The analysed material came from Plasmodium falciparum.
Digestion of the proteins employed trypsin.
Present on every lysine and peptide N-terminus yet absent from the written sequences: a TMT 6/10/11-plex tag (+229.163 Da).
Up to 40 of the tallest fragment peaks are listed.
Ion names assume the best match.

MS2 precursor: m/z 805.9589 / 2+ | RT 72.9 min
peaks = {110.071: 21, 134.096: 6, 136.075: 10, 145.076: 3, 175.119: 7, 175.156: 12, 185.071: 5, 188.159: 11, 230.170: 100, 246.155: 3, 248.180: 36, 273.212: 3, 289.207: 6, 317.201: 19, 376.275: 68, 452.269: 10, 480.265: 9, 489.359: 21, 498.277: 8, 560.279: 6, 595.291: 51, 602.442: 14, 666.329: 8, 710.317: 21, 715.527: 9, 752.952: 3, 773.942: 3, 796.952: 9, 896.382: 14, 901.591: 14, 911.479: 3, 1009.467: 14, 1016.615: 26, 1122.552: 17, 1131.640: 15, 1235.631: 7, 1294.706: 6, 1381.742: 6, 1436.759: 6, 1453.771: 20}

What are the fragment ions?
376.275 (y1 +K), 489.359 (y2 +I), 602.442 (y3 +I), 715.527 (y4 +I), 901.591 (y6 +GE), 1016.615 (y7 +D), 1131.640 (y8 +N(+0.98)), 1294.706 (y9 +Y), 317.201 (b1 +S), 480.265 (b2 +Y), 595.291 (b3 +N(+0.98)), 710.317 (b4 +D), 896.382 (b6 +GE), 1009.467 (b7 +I), 1122.552 (b8 +I), 1235.631 (b9 +I), 289.207 (a1), 452.269 (a2), 796.952 (parent-H2O++), 136.075 (imm Y), 230.170 (tag ion)

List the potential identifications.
{"SYN(+0.98)DGEIIIK": "99%"}

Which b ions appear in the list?
b1, b2, b3, b4, b6, b7, b8 and b9.

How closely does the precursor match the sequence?
Calculated m/z 805.9557 implies an error of +3.9 ppm.

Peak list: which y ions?
y1, y2, y3, y4, y6, y7, y8 and y9.

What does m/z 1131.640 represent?
The annotation at m/z 1131.640 is y8, which stands for the last 8 residues (NDGEIIIK), charge 1+.